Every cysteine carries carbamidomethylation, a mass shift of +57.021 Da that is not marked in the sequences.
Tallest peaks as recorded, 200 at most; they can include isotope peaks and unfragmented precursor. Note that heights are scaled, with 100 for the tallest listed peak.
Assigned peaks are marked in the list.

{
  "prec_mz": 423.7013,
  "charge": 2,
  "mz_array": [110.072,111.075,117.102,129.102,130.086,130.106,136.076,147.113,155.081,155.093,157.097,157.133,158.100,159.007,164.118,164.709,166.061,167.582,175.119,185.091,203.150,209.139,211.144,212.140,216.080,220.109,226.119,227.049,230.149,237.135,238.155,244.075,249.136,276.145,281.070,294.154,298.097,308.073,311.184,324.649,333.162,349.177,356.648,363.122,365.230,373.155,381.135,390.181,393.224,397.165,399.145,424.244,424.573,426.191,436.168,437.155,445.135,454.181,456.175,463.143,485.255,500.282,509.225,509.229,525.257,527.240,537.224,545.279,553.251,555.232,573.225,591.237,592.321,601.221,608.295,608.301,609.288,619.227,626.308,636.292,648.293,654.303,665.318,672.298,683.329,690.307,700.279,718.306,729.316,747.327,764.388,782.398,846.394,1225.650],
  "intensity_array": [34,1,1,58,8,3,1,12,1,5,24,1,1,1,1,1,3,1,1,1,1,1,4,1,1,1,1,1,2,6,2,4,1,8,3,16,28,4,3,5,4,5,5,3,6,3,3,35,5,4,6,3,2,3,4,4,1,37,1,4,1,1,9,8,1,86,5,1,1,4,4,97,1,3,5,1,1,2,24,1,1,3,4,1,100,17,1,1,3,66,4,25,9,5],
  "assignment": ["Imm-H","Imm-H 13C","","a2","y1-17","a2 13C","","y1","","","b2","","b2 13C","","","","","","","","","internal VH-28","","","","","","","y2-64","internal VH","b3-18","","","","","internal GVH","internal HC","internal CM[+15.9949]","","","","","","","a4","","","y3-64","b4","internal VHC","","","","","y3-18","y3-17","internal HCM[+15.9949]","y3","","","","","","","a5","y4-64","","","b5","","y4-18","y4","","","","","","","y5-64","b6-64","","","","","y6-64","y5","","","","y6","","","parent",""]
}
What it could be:
- VGVHCM[+15.9949]K, probability 99%
Modified residues: oxidation on M6
Calculated monoisotopic mass: 845.3888 Da
Backbone bonds with an ion: 6 of 6
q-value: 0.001

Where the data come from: Species in the dataset: Spodoptera frugiperda and Trichoplusia ni. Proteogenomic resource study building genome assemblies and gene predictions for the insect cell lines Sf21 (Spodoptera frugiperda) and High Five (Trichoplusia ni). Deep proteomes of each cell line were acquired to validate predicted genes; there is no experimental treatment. Conditions of this sample: strain: Sf21; material: cells; extract: tryptic peptides, high pH reversed-phase prefractionated; method: MaxQuant Andromeda peak list, HCD FTMS. Proteins were digested with trypsin. Processing: isotope clusters collapsed and converted to charge 1; other peaks left as measured.